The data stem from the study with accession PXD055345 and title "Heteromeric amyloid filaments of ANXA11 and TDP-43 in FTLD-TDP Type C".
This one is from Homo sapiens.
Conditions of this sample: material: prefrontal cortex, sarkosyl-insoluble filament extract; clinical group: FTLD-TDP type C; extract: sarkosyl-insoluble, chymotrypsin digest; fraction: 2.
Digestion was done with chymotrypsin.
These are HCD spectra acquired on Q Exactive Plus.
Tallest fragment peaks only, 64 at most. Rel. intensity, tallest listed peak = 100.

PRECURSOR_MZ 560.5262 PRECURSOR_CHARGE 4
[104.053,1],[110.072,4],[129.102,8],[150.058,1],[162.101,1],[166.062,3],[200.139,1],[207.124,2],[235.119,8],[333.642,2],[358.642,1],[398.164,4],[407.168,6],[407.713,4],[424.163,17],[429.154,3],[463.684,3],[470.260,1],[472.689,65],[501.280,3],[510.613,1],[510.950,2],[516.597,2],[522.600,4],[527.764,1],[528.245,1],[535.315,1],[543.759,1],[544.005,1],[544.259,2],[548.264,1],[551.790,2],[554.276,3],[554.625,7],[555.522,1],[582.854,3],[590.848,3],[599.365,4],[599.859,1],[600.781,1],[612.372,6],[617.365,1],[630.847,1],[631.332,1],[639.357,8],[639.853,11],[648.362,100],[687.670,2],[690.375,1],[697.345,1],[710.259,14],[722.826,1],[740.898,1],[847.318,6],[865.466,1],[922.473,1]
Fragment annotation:
Imm-M 104.053
Imm-H 110.072
y1 150.058
int(PH-CO) 207.124
int(PH) 235.119
y6++ 424.163
y7-H2O++ 463.684
b8++ 470.260
y7++ 472.689
b13+++ 510.613
b13+++ isotope 510.950
b10++ 590.848
b11-H2O++ 639.357
b11-NH3++ 639.853
b11++ 648.362
b17+++ 697.345
y5 710.259
y6 847.318
Peptide call: VAARRQQELKDPHC(+57.02)RDEM (fairly confident)
Mods: carbamidomethylation on C14
Formula: C90H151N33O30S2
Mass error: +0.5 ppm
Bonds covered: 6 of 17
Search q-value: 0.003
Source protein: Catenin alpha-2 (CTNNA2, P26232)
Residues: 189-206
Specificity: one end was not made by the enzyme
Order not fixed by the main ion series: V1-E8, L9-K10, C14-E17